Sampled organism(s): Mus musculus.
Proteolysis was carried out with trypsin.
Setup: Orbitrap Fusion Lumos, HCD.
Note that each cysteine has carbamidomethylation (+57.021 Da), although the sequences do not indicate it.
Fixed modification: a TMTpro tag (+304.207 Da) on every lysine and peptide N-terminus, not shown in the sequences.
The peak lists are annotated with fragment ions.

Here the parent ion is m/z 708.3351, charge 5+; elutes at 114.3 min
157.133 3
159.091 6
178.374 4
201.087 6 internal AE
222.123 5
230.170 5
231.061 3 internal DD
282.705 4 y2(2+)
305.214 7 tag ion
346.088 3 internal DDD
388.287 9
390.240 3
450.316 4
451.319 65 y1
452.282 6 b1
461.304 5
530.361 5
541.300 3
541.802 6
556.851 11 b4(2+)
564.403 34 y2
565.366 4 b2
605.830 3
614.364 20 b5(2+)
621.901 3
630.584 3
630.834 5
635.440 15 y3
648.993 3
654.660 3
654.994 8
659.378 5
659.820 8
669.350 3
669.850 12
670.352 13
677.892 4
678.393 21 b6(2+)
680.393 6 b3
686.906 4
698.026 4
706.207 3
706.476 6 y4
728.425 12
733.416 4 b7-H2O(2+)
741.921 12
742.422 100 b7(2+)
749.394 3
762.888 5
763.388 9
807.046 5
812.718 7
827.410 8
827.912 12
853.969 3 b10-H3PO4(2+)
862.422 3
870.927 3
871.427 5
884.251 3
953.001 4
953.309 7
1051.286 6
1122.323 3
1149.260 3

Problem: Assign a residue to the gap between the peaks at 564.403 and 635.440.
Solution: gap=71.037; residue=alanine (A); residue mass=71.037

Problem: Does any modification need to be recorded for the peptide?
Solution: Yes, phosphorylation on S9 and phosphorylation on S11.

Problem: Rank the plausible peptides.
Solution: FIDKDQQPS[Phospho]GS[Phospho]EGEDDDAEAALK
How sure: secure

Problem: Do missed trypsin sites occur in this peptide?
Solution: Cleavage was missed after K4, for a total of 1.